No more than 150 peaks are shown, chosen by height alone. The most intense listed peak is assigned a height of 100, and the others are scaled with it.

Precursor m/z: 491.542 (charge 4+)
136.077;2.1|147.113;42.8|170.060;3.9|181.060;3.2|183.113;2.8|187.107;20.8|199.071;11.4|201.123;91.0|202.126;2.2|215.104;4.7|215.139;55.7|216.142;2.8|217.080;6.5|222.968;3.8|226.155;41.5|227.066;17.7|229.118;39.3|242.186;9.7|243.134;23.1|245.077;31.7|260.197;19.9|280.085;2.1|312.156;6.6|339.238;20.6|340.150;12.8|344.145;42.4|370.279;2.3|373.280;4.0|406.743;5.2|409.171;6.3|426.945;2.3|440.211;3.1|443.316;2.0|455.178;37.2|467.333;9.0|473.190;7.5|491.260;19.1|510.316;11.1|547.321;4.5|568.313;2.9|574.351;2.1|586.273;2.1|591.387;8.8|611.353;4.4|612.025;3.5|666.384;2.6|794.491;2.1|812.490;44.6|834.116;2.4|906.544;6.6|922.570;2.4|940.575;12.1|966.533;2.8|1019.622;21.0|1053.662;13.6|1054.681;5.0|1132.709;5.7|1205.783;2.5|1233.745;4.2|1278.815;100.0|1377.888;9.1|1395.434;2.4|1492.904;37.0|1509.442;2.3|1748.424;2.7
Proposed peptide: IEDIDVPKIKPNEVLIK 99%
Molecular formula: C90H155N21O27; Cleavages seen: 11 of 16; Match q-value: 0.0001; Source protein: Putative NAD-dependent alcohol dehydrogenase (adh4, A0A060HUC6); Protein's organism: Nitrososphaera viennensis; Precursor neutral mass: 1962.139 Da; Order not fixed by the main ion series: I1-E2, D3-I4, P11-V14
Assignments:
147.113 → y1
260.197 → y2
373.280 → y3
812.490 → y7
406.743 → y7++
940.575 → y8
1053.662 → y9
591.387 → y10++
1278.815 → y11
426.945 → y11+++
1377.888 → y12
1492.904 → y13
574.351 → y15+++
243.134 → b2
586.273 → b5
242.186 → y2-H2O
922.570 → y8-H2O
340.150 → b3-H2O
215.139 → a2
187.107 → internal-DV-CO
201.123 → internal-DI-CO
215.104 → internal-DV
217.080 → internal-ED-CO
226.155 → internal-PK
227.066 → internal-ED-H2O
229.118 → internal-DI
245.077 → internal-ED
312.156 → internal-DVP
339.238 → internal-PKI
344.145 → internal-DID
370.279 → internal-KIK
440.211 → internal-PNEV
467.333 → internal-PKIK
473.190 → internal-EDID
666.384 → internal-PNEVLI
202.126 → internal-DI-CO iso1
216.142 → a2 iso1

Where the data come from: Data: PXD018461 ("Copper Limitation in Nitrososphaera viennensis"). Sampled organism(s): Nitrososphaera viennensis EN76. Proteolytic enzyme: trypsin. The experiment used Q Exactive Plus as its mass spectrometer. Charge deconvolution was applied to those fragments whose charge was readable.